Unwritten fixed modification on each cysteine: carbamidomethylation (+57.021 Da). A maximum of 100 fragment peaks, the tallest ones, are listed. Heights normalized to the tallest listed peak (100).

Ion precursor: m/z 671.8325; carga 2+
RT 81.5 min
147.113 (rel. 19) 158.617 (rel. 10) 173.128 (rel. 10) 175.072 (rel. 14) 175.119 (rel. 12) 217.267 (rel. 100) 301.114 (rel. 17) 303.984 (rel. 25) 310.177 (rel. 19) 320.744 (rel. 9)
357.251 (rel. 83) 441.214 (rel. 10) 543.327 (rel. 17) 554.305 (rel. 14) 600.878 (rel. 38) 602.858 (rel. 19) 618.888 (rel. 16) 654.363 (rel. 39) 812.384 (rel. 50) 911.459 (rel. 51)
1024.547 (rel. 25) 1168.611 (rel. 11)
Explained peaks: 147.113 -> y1 +K, 310.177 -> y2 +Y, 441.214 -> y3 +M, 554.305 -> y4 +L, 812.384 -> y6 +EE, 911.459 -> y7 +V, 1024.547 -> y8 +L, 1168.611 -> y10 +GS, 175.072 -> b2 +SS, 301.114 -> b4-H2O
ID: SSGSLVEELMYK
Match confidence: confident
Other contenders: none found
Modified residues: none; Chemical formula: C58H95N13O21S; Theoretical neutral mass: 1341.6486 Da; Cleavages seen: 8 of 11; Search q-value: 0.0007; From protein: Electrogenic aspartate/glutamate antiporter SLC25A13, mitochondrial isoform X1 (slc25a13, A0AC58I1A9); Protein positions: 359-370; Observed mass: 1341.650 Da

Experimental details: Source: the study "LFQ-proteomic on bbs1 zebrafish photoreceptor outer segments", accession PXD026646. The sample is from Danio rerio. Recorded for this sample: material: photoreceptor outer segments (retina); genotype: wild type sibling; time: adult, 5 months; extract: sucrose gradient enriched outer segments. Enzyme used for proteolysis: trypsin. Mass spectrometer Q Exactive HF, fragmentation HCD.